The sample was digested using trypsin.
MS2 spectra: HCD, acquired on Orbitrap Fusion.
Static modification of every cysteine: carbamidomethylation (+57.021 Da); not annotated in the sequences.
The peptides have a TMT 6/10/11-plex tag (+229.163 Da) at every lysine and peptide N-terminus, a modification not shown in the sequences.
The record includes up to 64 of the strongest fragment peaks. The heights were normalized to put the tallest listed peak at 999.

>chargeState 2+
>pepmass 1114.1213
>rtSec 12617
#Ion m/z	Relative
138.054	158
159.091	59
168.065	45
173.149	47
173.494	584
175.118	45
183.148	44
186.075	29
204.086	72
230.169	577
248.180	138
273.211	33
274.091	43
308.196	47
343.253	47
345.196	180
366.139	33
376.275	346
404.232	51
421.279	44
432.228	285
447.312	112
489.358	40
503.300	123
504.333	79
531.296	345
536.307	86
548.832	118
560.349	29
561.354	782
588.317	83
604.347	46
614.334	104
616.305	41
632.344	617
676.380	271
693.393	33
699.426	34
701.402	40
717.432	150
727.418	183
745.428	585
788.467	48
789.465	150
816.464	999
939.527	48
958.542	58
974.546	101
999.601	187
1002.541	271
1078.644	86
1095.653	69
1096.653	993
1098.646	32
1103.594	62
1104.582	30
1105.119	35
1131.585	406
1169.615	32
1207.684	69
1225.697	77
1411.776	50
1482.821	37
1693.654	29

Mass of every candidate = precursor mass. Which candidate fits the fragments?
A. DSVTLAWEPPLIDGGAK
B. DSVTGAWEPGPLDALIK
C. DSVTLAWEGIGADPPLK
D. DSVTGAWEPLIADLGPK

Option A: DSVTLAWEPPLIDGGAK. b and y ions with a match: 20 for A, 6 for B, 15 for C and 5 for D.

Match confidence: firm
Annotation: 159.091: Imm-W | 230.169: intact tag | 308.196: internal-PPL | 345.196: b1 | 376.275: y1 | 404.232: a2 | 421.279: internal-PPLI | 432.228: b2 | 447.312: y2 | 503.300: a3 | 504.333: y3 | 531.296: b3 | 536.307: internal-PPLID | 548.832: y9^2 | 561.354: y4 | 604.347: y10-H2O^2 | 614.334: b4-H2O | 632.344: b4 | 676.380: y5 | 717.432: a5 | 727.418: b5-H2O | 745.428: b5 | 788.467: a6 | 789.465: y6 | 816.464: b6 | 974.546: a7 | 999.601: y8 | 1002.541: b7 | 1078.644: y9-H2O | 1096.653: y9 | 1103.594: a8 | 1105.119: prec-H2O^2 | 1131.585: b8 | 1207.684: y10-H2O | 1225.697: y10 | 1411.776: y11 | 1482.821: y12